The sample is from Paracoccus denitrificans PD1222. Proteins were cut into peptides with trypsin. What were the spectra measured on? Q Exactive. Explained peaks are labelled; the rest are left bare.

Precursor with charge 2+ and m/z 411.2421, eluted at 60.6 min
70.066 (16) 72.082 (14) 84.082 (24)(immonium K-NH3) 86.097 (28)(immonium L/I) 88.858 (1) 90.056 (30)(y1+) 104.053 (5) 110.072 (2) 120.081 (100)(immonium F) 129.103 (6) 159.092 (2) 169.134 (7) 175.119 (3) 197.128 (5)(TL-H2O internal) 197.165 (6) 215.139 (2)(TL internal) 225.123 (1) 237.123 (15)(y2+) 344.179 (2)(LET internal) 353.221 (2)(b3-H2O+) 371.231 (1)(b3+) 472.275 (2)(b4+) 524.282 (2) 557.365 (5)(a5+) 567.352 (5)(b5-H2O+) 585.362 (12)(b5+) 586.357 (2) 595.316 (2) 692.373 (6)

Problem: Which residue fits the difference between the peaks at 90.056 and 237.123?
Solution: The match is phenylalanine (F): gap 147.067, residue mass 147.068.

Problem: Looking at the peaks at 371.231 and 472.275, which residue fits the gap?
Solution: Difference 101.044, in line with threonine (T) (residue mass 101.048).

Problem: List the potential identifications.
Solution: KLETLFA [0.99]

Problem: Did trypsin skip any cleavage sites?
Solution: 1 missed: after K1.

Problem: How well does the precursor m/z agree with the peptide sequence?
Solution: The theoretical m/z is 411.2420, which gives an error of +0.2 ppm.

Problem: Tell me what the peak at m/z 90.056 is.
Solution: At m/z 90.056 the ion is y1+, which denotes the last residue (A), charge 1+.